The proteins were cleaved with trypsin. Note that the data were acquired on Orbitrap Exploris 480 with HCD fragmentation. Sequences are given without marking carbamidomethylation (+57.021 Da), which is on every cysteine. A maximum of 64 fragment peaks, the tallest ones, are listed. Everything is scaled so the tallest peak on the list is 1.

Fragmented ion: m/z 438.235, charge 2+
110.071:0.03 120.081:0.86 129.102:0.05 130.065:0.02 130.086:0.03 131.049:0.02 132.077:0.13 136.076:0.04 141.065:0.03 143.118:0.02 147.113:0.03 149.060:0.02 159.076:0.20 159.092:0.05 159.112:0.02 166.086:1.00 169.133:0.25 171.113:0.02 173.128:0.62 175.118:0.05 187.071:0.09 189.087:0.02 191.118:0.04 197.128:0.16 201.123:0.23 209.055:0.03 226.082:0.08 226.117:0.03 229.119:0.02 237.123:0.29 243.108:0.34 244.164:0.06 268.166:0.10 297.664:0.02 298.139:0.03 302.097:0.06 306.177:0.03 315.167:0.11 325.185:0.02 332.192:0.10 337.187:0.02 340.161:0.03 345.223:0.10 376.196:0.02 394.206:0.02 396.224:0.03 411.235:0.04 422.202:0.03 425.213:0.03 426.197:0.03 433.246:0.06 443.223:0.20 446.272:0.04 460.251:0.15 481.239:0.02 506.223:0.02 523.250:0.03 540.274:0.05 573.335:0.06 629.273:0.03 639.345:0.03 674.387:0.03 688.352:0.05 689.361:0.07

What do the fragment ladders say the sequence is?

Since the precursor at m/z 438.235 has charge 2+, its neutral mass is 874.455 Da.

y series, read from the C-terminus, beginning at water plus a proton (19.018):
y1 166.086: +147.068 = F
y2 237.123: +71.037 = A
y4 433.246: +196.123 = a gap, perhaps P + V
Gap from the last y ion to MH+: 442.22 = a gap of unknown composition

b ions read from the N-terminal end; the starting point is a proton (1.007):
b2 201.123: +200.116 = a gap, perhaps L/I + S, or T + V
b3 315.167: +114.044 = N
b4 443.223: +128.056 = Q
b5 540.274: +97.051 = P
b6 639.345: +99.071 = V
Subtracting water and the last b ion from MH+: 218.11 = a gap, perhaps A + F

Reading, N- to C-terminus: <200.116>NQPVAF (unresolved stretches are given as masses).

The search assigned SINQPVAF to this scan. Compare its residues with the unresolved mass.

Gap 200.116 -> SI (200.116)
Its calculated mass is 874.455 Da, and the precursor gives 874.455.

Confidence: firm
Matched peaks: 166.086: y1 | 120.081: immonium F | 173.128: a2 | 243.108: NQ internal | 237.123: y2 | 169.133: PV-CO internal | 201.123: b2 | 443.223: b4 | 197.128: PV internal | 315.167: b3 | 268.166: PVA internal | 433.246: y4 | 540.274: b5 | 639.345: b6 | 396.224: QPVA internal | 226.117: QP internal | 523.250: b5-NH3 | 340.161: NQP internal | 426.197: b4-NH3 | 298.139: b3-NH3 | 425.213: b4-H2O | 171.113: VA internal | 325.185: QPV internal | 143.118: VA-CO internal